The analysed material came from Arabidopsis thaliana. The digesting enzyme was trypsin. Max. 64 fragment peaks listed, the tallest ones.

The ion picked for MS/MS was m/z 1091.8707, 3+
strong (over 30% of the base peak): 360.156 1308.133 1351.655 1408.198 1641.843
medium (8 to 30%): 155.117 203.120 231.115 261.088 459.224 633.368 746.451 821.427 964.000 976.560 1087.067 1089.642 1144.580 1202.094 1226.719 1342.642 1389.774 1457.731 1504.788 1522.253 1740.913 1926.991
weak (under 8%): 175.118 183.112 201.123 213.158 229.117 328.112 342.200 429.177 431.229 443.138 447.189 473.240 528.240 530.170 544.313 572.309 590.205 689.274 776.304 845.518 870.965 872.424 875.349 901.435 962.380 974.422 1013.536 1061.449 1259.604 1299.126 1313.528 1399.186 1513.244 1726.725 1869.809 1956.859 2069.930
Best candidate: VMEVISPDDDFVWVHDYHLMVLPTFLR
Posterior probability: 99%
Alternative assignments: nothing close
Mods: none
Mass error: -4.1 ppm
Cleavages seen: 21 of 26
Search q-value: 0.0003
Protein: Alpha,alpha-trehalose-phosphate synthase [UDP-forming] 5 (TPS5, O23617)
Protein's organism: Arabidopsis thaliana
Measured neutral mass: 3272.590 Da
Order taken from the database: V1-M2, Y17-H18, P23-L26
Annotated peaks: 1351.66 y_22^2, 1308.13 y_21^2, 1408.20 y_23^2, 360.16 b_3, 1641.84 y_13, 231.12 b_2, 459.22 b_4, 203.12 a_2, 633.37 y_5, 1926.99 y_15, 964.00 y_15^2, 1740.91 y_14, 1389.77 y_11, 1087.07 y_17^2, 1504.79 y_12, 976.56 y_8, 1457.73 y_24^2, 746.45 y_6, 1202.09 y_19^2, 1522.25 y_25^2, 261.09 int ME, 1144.58 y_18^2, 1089.64 y_9, 821.43 y_13^2, 1342.64 y_22-H2O^2, 431.23 a_4, 1259.60 y_20^2, 473.24 int MEVI, 845.52 y_7, 1013.54 y_16^2, 201.12 int IS, 870.97 y_14^2, 229.12 int EV, 443.14 int PDDD, 1299.13 y_21-H2O^2, 689.27 int PDDDFV, 1399.19 y_23-H2O^2, 1513.24 y_25-H2O^2, 590.21 int PDDDF, 572.31 b_5, 183.11 int IS-H2O, 342.20 int EVI, 175.12 y_1, 328.11 int PDD, 544.31 a_5, 213.16 int VI